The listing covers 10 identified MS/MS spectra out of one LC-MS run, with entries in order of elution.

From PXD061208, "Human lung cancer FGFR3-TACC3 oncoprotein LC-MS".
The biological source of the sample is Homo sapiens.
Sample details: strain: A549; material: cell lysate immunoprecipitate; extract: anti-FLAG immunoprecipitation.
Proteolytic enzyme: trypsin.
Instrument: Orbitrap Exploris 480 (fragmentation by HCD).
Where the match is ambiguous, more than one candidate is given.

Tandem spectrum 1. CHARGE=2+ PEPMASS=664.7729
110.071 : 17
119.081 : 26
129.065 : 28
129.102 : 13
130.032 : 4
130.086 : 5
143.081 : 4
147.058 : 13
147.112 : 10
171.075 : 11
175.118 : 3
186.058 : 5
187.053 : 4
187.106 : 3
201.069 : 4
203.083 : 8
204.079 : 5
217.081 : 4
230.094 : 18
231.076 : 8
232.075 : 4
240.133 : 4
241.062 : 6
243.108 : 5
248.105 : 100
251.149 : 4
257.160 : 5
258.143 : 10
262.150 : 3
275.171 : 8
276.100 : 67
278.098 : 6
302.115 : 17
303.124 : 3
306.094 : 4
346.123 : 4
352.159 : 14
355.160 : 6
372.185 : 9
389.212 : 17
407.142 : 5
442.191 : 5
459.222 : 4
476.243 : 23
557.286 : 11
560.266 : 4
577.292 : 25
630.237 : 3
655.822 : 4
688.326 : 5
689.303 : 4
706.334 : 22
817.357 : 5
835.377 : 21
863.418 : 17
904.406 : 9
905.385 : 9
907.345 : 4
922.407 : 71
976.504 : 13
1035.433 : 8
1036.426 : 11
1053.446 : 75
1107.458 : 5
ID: TC[+71.0371]MSEETSNQK
Reliability: fairly confident, 90%
Fragment annotation:
y1: 147.112
y2: 275.171
y3: 389.212
y4: 476.243
y5: 577.292
y6: 706.334
y7: 835.377
y8: 922.407
y9: 1053.446
b2: 276.100
b3: 407.142
y1-H2O: 129.102
y1-NH3: 130.086
y2-H2O: 257.160
y2-NH3: 258.143
y3-NH3: 372.185
y4-NH3: 459.222
y5-NH3: 560.266
y6-H2O: 688.326
y6-NH3: 689.303
y7-H2O: 817.357
y8-NH3: 905.385
y9-H2O: 1035.433
y9-NH3: 1036.426
a2: 248.105
internal SE: 217.081
internal NQ: 243.108
internal C[+71.0371]M-CO: 278.098
internal C[+71.0371]M: 306.094
internal SEE: 346.123

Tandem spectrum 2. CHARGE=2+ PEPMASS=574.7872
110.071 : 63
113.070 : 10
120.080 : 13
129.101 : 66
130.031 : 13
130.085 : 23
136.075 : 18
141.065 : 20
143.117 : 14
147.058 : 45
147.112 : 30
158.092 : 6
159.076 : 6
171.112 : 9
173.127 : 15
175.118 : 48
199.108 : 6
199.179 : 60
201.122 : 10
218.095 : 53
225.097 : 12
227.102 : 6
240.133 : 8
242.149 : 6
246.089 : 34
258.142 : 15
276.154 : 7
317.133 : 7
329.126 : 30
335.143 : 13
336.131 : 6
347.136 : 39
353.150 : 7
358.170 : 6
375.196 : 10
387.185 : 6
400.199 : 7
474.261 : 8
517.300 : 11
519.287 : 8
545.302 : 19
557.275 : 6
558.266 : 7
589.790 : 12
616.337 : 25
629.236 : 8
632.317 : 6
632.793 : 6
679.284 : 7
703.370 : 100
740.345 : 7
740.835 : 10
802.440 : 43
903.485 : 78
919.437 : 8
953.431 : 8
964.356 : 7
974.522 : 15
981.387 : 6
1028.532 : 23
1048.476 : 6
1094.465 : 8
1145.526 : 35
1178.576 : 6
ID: C[+71.0371]ATVSAAVAER
Reliability: fairly confident, 90%
Fragment annotation:
y1: 175.118
y3: 375.196
y4: 474.261
y5: 545.302
y6: 616.337
y7: 703.370
y8: 802.440
y9: 903.485
y10: 974.522
b2: 246.089
b3: 347.136
y1-NH3: 158.092
y3-NH3: 358.170
b3-H2O: 329.126
a1: 147.058
a2: 218.095
internal SA-H2O: 141.065
internal AV-CO: 143.117
internal SA: 159.076
internal AV: 171.112
internal TV-CO: 173.127
internal TV: 201.122
internal VSA-H2O: 240.133
internal AAV: 242.149
internal VSA: 258.142

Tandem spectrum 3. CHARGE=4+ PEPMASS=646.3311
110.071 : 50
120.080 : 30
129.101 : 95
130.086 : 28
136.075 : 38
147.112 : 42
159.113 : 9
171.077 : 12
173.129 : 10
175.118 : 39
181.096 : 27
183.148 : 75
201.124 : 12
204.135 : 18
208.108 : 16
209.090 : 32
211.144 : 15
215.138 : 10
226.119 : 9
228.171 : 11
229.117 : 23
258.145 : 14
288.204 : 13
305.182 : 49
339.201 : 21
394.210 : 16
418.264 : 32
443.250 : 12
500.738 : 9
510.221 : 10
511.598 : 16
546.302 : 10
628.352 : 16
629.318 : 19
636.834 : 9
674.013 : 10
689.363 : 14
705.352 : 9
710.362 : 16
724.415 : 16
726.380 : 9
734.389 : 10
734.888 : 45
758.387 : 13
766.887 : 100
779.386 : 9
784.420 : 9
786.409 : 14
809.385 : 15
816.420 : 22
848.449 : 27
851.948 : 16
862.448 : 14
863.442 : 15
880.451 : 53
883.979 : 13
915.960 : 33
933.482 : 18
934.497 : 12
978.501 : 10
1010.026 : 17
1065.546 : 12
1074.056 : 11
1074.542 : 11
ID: QPPIQSTAGAVPVRNEKGEISM(ox)EK
Reliability: fairly confident, 90%
Fragment annotation:
y1: 147.112
y4: 510.221
y7: 809.385
y13²⁺: 766.887
y13³⁺: 511.598
y14²⁺: 816.420
y15²⁺: 851.948
y17²⁺: 915.960
y19²⁺: 1010.026
y20²⁺: 1074.056
y22³⁺: 786.409
b2: 226.119
b9: 880.451
y1-H2O: 129.101
y1-NH3: 130.086
y2-H2O: 258.145
y13-CH4SO²⁺: 734.888
y13-NH3²⁺: 758.387
y14-CH4SO²⁺: 784.420
y17-CH4SO²⁺: 883.979
y20-NH3²⁺: 1065.546
b2-H2O: 208.108
b2-NH3: 209.090
b5-H2O: 546.302
b7-H2O: 734.389
b9-H2O: 862.448
b9-NH3: 863.442
b10-H2O: 933.482
internal PIQ: 339.201
internal PVRNEK: 724.415

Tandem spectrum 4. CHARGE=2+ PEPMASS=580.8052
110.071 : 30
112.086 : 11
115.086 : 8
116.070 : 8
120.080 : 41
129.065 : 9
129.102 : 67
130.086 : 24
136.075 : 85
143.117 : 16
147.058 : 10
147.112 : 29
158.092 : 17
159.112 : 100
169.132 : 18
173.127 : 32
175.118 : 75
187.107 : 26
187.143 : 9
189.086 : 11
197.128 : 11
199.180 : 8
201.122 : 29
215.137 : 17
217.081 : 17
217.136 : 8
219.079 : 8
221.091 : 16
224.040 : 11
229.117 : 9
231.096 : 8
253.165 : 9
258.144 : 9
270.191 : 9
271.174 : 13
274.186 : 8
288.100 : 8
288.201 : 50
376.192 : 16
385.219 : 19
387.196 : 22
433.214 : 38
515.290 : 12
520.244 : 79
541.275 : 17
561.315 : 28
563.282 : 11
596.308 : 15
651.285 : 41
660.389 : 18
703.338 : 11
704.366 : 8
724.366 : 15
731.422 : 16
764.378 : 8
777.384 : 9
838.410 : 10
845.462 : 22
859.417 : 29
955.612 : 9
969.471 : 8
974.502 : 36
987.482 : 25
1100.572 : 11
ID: SVENAVC[+71.0371]VLR
Reliability: fairly confident, 90%
Fragment annotation:
y1: 175.118
y2: 288.201
y4: 561.315
y5: 660.389
y6: 731.422
y7: 845.462
y8: 974.502
b2: 187.107
y1-NH3: 158.092
y2-H2O: 270.191
y2-NH3: 271.174
b9-NH3: 969.471
a2: 159.112
imm(R-NH3): 112.086
Likely interfering peptide: YGISSMIQSQEKPDR (3+), giving b2 221.091, y3 387.196, y4 515.290, y7 859.417, y8 987.482

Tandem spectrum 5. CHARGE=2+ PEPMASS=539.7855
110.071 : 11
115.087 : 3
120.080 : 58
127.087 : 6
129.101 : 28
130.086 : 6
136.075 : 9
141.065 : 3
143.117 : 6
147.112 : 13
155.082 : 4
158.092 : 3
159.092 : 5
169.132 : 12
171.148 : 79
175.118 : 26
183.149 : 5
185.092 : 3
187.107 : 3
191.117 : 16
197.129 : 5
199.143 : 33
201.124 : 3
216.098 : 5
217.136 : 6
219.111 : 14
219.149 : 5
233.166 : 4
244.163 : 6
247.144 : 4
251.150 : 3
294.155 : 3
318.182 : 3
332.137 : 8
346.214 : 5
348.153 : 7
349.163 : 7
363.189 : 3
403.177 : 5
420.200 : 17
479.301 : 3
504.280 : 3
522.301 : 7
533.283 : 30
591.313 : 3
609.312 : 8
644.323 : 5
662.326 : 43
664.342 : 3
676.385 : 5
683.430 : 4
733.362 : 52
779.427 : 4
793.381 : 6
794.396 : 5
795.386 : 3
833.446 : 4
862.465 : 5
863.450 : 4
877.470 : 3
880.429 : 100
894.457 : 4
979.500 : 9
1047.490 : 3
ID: VVFAELAC[+71.0371]R
Reliability: fairly confident, 90%
Fragment annotation:
y1: 175.118
y2: 349.163
y3: 420.200
y4: 533.283
y5: 662.326
y6: 733.362
y7: 880.429
y8: 979.500
b2: 199.143
b3: 346.214
y1-NH3: 158.092
y2-NH3: 332.137
y3-NH3: 403.177
a2: 171.148
internal FA-CO: 191.117
internal FA: 219.111
internal VF-CO: 219.149
internal VF: 247.144
internal VFA: 318.182
internal FAE: 348.153
imm(F): 120.080

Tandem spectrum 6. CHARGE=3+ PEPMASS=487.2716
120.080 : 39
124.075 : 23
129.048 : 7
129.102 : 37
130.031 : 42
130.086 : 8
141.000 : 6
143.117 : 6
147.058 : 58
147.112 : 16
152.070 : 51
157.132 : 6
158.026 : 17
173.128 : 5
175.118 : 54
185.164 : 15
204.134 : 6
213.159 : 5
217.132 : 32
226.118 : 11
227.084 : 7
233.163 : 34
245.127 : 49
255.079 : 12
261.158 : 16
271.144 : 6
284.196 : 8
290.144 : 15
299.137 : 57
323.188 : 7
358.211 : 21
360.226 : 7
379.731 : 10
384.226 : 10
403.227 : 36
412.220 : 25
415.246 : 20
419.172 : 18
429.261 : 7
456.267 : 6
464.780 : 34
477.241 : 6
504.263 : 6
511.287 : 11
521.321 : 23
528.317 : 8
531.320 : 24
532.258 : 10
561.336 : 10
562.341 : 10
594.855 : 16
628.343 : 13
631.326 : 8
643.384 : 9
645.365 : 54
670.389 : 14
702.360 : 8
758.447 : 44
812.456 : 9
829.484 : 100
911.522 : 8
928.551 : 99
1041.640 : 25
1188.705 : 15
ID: C[+71.0371]PFIVALNKIDR
Reliability: fairly confident, 90%
Fragment annotation:
y1: 175.118
y2: 290.144
y3: 403.227
y4: 531.320
y5: 645.365
y5²⁺: 323.188
y6: 758.447
y6²⁺: 379.731
y7: 829.484
y7²⁺: 415.246
y8: 928.551
y8²⁺: 464.780
y9: 1041.640
y9²⁺: 521.321
y10: 1188.705
y10²⁺: 594.855
y11²⁺: 643.384
b3: 419.172
b4: 532.258
b5: 631.326
b6: 702.360
y5-NH3: 628.343
y7-NH3: 812.456
y8-NH3: 911.522
y8-NH3²⁺: 456.267
a1: 147.058
a4: 504.263
internal IV-CO: 185.164
internal IV: 213.159
internal PF-CO: 217.132
internal FI-CO: 233.163
internal PF: 245.127
internal FI: 261.158
internal IVA: 284.196
internal PFI: 358.211
internal FIV: 360.226
internal PFIVA: 528.317
imm(F): 120.080

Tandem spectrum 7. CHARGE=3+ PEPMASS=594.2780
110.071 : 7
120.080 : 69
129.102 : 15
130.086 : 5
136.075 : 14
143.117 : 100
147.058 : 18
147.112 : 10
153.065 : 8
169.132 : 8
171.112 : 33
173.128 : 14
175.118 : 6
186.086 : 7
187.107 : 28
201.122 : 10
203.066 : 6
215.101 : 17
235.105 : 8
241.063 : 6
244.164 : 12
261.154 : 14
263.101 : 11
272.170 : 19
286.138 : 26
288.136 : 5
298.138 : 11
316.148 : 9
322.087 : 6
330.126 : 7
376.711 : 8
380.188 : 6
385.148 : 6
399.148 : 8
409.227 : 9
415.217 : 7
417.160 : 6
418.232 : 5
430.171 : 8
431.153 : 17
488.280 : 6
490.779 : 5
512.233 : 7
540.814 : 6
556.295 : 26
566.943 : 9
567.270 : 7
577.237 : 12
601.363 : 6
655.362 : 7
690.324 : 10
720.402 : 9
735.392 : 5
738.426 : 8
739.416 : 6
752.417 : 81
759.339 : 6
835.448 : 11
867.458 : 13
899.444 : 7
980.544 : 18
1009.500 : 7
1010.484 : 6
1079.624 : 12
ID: QGFDFLC[+71.0371]M[+15.9949]PVFHPR
Reliability: fairly confident, 90%
Fragment annotation:
y1: 175.118
y2: 272.170
y3: 409.227
y4: 556.295
y5: 655.362
y6: 752.417
y6²⁺: 376.711
y7: 899.444
b2: 186.086
y6-NH3: 735.392
y7-CH4SO: 835.448
y8-CH4SO: 1009.500
b4-H2O: 430.171
b4-NH3: 431.153
b5-H2O: 577.237
b6-H2O: 690.324
imm(H): 110.071
imm(F): 120.080
Likely interfering peptide: GLDVDSLVIEHIQVNK (3+), giving y1 147.112, b2 171.112, y2 261.154, b3 286.138, y4 488.280, y5 601.363, y7 867.458, y8 980.544

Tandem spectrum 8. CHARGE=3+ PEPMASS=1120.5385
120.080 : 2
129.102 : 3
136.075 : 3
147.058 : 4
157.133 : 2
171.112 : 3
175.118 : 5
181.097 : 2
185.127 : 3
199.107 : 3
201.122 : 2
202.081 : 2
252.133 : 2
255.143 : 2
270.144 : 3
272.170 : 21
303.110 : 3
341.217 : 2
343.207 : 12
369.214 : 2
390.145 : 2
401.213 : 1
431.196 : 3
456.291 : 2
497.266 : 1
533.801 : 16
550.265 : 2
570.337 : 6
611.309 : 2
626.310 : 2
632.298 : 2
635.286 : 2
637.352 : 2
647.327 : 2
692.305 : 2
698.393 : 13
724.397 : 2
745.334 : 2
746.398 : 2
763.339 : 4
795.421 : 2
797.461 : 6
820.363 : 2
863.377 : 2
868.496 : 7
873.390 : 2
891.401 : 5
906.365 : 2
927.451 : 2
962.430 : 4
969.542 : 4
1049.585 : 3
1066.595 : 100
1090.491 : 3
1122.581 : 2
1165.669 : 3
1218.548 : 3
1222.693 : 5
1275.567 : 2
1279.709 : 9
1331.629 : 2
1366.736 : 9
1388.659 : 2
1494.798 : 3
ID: LAMDFGGAGAAQQGLTDSC[+71.0371]QSGGVPTAVQNLAPR
Reliability: fairly confident, 90%
Fragment annotation:
y1: 175.118
y2: 272.170
y3: 343.207
y4: 456.291
y5: 570.337
y6: 698.393
y7: 797.461
y8: 868.496
y9: 969.542
y10: 1066.595
y10²⁺: 533.801
y11: 1165.669
y12: 1222.693
y13: 1279.709
y14: 1366.736
y15: 1494.798
b2: 185.127
b4: 431.196
b6: 635.286
b7: 692.305
b8: 763.339
b9: 820.363
b10: 891.401
b11: 962.430
b12: 1090.491
b13: 1218.548
b14: 1275.567
b15: 1388.659
y2-NH3: 255.143
y18-NH3²⁺: 927.451
b8-H2O: 745.334
b10-H2O: 873.390
a2: 157.133
internal GL: 171.112
internal PT-H2O: 181.097
internal PT: 199.107
internal SGG: 202.081
internal PTA-H2O: 252.133
internal PTA: 270.144
internal C[+71.0371]Q: 303.110
internal VPTA: 369.214
internal SC[+71.0371]Q: 390.145
internal PTAVQ: 497.266
internal PTAVQN: 611.309
imm(F): 120.080

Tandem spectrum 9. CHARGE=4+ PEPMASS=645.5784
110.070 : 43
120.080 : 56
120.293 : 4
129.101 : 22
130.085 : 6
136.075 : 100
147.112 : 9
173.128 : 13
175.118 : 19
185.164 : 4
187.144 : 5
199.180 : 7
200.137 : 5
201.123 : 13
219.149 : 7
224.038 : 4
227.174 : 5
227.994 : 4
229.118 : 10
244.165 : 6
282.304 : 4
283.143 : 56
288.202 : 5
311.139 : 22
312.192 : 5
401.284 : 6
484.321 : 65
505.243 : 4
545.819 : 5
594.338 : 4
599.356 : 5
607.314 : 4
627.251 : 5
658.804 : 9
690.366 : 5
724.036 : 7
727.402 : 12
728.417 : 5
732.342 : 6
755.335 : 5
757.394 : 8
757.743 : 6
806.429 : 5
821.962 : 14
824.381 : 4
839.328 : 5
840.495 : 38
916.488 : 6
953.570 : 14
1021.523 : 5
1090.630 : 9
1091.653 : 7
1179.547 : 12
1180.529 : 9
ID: YFVESC[+71.0371]HPDVIQHLLQDPVIR
Reliability: fairly confident, 90%
Fragment annotation:
y1: 175.118
y2: 288.202
y4: 484.321
y6: 727.402
y7: 840.495
y8: 953.570
y9: 1090.630
y9²⁺: 545.819
y14²⁺: 821.962
y18³⁺: 724.036
b2: 311.139
a2: 283.143
internal LL-CO: 199.180
internal VE-CO: 201.123
internal LL: 227.174
internal VE: 229.118
imm(H): 110.070
imm(F): 120.080
imm(Y): 136.075

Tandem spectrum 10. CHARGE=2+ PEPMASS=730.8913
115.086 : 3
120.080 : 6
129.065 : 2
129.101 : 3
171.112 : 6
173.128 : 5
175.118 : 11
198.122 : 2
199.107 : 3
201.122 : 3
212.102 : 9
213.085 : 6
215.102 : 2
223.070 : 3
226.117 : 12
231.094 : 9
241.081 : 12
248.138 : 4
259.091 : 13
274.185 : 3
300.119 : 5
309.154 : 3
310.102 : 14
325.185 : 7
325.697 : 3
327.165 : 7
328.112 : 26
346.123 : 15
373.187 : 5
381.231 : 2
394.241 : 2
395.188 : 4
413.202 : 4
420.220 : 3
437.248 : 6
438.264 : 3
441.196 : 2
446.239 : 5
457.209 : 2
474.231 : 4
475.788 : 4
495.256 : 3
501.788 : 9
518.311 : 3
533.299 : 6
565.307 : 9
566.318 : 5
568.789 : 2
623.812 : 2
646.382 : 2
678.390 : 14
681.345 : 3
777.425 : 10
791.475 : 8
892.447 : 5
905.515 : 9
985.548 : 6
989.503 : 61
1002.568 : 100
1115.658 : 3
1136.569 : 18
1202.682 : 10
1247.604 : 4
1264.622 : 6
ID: EESLPNLLQYVR
Reliability: fairly confident, 90%
Fragment annotation:
y1: 175.118
y2: 274.185
y3: 437.248
y4: 565.307
y5: 678.390
y6: 791.475
y7: 905.515
y8: 1002.568
y8²⁺: 501.788
y9: 1115.658
y10: 1202.682
b2: 259.091
b3: 346.123
y3-NH3: 420.220
y8-NH3: 985.548
b2-H2O: 241.081
b3-H2O: 328.112
b4-H2O: 441.196
a2: 231.094
internal SL-CO: 173.128
internal SL: 201.122
internal PN: 212.102
internal LPN: 325.185